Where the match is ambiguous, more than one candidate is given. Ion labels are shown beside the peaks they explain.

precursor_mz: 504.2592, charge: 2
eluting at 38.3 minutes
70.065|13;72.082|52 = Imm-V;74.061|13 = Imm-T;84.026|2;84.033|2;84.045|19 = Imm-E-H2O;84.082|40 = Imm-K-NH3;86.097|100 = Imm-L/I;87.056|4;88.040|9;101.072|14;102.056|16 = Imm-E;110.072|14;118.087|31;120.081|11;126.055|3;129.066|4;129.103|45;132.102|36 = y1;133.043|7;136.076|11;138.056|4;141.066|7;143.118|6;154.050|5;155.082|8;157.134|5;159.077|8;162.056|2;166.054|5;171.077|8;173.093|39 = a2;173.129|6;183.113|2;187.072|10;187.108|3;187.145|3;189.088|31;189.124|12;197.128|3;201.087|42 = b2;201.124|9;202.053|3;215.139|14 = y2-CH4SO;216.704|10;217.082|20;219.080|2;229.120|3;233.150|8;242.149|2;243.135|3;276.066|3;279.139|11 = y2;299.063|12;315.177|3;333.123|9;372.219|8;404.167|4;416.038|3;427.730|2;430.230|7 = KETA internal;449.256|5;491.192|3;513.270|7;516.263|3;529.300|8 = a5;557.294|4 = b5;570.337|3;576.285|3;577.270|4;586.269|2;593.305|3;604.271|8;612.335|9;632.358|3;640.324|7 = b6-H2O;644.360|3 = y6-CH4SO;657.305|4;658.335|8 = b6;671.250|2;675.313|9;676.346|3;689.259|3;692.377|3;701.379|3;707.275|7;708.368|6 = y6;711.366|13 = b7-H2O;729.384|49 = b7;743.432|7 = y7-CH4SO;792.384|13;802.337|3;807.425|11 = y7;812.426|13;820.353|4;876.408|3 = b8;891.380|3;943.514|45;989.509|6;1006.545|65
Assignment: AEVKETAM[Oxidation]I (0.99)
Formula: C42H74N10O16S | Error: +3.3 ppm | Intensity explained: 44% | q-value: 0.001 | Protein: Striatin (STRN, O43815) | Protein positions: 211-219 | Taxon: Homo sapiens

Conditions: Taxon: Homo sapiens. Recorded for this sample: extract: MHC class I immunoprecipitated peptides. The experiment did not involve protease digestion of the sample. MS instrument: orbitrap.